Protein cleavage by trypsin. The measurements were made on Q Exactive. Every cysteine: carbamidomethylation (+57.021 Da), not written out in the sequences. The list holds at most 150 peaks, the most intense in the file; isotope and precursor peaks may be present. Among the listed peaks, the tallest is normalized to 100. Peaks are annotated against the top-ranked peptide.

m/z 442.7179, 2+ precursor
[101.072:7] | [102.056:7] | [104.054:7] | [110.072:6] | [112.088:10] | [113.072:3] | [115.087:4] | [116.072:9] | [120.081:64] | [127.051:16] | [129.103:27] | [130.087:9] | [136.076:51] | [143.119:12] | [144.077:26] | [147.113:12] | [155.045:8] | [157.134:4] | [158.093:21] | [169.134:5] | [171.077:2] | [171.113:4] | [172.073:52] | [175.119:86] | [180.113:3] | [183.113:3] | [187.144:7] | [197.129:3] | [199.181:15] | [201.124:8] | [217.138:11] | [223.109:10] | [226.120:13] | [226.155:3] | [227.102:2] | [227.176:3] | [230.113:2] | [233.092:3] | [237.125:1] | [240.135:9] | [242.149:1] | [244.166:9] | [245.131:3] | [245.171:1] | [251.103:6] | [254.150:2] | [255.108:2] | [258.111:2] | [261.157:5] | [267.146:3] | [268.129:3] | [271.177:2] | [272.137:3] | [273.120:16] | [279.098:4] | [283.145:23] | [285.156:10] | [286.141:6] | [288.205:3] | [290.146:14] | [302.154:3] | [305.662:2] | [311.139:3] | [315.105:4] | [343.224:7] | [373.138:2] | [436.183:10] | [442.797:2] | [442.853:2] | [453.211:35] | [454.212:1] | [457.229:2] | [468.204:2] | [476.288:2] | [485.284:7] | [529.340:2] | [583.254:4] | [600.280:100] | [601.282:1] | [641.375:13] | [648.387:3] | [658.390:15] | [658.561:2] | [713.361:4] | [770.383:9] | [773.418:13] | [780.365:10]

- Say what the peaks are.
  112.088	Imm-R-NH3
120.081	Imm-F
136.076	Imm-Y
143.119	int GI-CO
144.077	a2
155.045	b2-NH3
158.093	y1-NH3
171.113	int GI
172.073	b2
175.119	y1
251.103	int YD-CO
267.146	b3-H2O
268.129	b3-NH3
272.137	y2-H2O
273.120	y2-NH3
279.098	int YD
283.145	int FY-CO
285.156	b3
290.146	y2
311.139	int FY
436.183	y3-NH3
453.211	y3
454.212	y3 isotope
583.254	y4-NH3
600.280	y4
601.282	y4 isotope
713.361	y5
770.383	y6

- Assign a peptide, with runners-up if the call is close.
  NGIFYDR (prob. 0.99)

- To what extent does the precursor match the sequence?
  The deviation from the calculated m/z of 442.7167 is +2.7 ppm.

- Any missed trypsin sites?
  There are none.

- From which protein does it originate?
  EF-hand domain-containing protein (FUT82_03625, A0AAE6IRY4, Treponema phagedenis), residues 508 to 514; it is shared, with other genes numbering 3.